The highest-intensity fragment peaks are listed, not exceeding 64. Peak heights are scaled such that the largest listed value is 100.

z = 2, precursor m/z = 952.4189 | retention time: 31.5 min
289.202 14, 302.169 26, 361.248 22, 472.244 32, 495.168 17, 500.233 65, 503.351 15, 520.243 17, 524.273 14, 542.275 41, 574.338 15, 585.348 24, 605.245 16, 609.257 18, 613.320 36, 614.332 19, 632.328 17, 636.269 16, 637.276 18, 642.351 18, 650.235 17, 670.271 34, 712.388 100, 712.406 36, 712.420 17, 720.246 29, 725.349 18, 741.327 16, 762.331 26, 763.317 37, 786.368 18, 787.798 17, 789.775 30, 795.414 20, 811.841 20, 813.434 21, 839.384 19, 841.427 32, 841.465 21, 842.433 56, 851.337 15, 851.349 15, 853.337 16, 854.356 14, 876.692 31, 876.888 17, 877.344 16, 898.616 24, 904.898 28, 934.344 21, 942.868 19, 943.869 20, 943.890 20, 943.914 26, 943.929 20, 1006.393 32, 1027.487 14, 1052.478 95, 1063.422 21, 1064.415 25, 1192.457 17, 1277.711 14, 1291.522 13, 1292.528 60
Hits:
* VEAAEIVEGEDSAY[Phospho]SVR - probable, 85%
* something else - unlikely, 15%
Mods: phosphorylation on Y14 | Calculated monoisotopic mass: 1902.8248 Da | Share of listed intensity explained: 28% | Bonds covered: 7 of 16 | Source protein: Filamin-C (FLNC, Q14315) | Taxon: Homo sapiens | Measured neutral mass: 1902.823 Da
Annotated peaks: b7 (712.388); b5 (500.233); b6 (613.320); b8 (841.427); a5 (472.244); y8 (1006.393); y6 (762.331); precursor-NH3++ (943.914); y9 (1063.422); a8 (813.434); y10 (1192.457); y7 (877.344); b10 (1027.487); y11 (1291.522)

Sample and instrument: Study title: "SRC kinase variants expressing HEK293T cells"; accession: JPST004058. Species: Homo sapiens. The sample: strain: HEK293T; material: cell lysate; extract: TiO2 phosphopeptide enrichment. Digestion was done with trypsin.